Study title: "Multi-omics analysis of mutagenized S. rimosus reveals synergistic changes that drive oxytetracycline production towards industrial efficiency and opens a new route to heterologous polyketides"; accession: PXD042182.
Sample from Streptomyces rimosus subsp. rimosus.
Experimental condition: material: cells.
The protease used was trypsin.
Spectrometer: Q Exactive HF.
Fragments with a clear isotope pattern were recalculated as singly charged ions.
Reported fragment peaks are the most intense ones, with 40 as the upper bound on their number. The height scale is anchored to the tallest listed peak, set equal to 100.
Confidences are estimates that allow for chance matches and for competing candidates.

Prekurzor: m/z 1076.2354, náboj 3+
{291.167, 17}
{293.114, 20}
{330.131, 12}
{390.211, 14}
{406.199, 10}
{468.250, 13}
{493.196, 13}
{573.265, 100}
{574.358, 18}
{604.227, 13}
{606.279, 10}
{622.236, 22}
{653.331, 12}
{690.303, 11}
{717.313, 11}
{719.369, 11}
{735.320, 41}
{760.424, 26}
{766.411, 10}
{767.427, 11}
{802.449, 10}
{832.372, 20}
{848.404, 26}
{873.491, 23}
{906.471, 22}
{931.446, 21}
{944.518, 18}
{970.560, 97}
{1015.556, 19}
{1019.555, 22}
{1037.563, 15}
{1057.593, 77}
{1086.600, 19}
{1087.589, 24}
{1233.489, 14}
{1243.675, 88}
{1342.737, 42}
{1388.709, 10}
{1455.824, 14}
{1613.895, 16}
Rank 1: EAEYEILPAALDQGLGTLVWSPLGEGLLSGK
Match probability: 0.99
Elemental formula: C147H232N34O47 | Matched intensity: 58% | Protein's organism: Streptomyces rimosus | Measured neutral mass: 3225.684 Da
Assigned peaks: y3 (291.167) | int(EY) (293.114) | b3 (330.131) | int(YEI) (406.199) | int(PAALD) (468.250) | b4 (493.196) | y6 (574.358) | b5-H2O (604.227) | b5 (622.236) | b6-H2O (717.313) | b6 (735.320) | y8 (760.424) | b7 (848.404) | y10 (970.560) | y11 (1057.593) | y12 (1243.675) | y13 (1342.737) | y14 (1455.824) | y16 (1613.895)